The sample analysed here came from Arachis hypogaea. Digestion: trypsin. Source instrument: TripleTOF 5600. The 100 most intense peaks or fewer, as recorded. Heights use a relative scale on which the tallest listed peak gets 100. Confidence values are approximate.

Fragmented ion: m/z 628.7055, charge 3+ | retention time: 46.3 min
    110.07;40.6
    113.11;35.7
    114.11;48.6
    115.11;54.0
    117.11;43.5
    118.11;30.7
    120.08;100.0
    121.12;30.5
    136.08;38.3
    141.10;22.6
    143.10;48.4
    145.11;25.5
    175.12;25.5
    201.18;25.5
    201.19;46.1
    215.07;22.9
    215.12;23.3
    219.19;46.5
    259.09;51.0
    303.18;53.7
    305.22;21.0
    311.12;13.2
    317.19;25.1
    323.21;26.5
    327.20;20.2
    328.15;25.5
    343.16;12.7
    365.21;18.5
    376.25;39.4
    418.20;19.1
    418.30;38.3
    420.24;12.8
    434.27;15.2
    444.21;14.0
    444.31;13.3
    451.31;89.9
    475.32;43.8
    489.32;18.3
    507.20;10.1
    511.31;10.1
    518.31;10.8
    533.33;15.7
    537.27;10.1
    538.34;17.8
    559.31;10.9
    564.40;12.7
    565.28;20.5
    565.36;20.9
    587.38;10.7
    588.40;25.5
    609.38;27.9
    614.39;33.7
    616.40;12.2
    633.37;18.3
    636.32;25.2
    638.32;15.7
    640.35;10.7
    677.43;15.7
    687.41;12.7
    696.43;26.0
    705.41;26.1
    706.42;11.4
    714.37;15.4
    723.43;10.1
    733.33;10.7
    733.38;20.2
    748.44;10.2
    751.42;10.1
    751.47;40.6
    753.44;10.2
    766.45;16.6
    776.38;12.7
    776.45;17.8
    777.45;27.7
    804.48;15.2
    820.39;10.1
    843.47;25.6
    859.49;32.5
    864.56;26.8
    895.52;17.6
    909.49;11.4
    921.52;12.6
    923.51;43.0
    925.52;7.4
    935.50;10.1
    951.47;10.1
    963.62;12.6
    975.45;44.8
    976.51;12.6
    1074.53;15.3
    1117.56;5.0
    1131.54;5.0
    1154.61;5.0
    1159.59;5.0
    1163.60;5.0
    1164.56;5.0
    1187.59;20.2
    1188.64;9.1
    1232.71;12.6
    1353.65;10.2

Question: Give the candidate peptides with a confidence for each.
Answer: [iTRAQ8plex]-LGLYIVNELNK[iTRAQ8plex] (very strong, 99%)

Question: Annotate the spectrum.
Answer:
mz,ion
113.11,reporter ion
114.11,reporter ion
115.11,reporter ion
117.11,reporter ion
118.11,reporter ion
136.08,Imm-Y
305.22,whole tag
343.16,int(VNE)
418.30,b1
451.31,y1
475.32,b2
565.36,y2
588.40,b3
640.35,y8-NH3²⁺
696.43,y9-H2O²⁺
705.41,y9²⁺
751.47,b4
864.56,b5
921.52,y5
963.62,b6

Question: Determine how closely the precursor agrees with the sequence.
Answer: Calculated m/z: 628.7187; error: -20.9 ppm.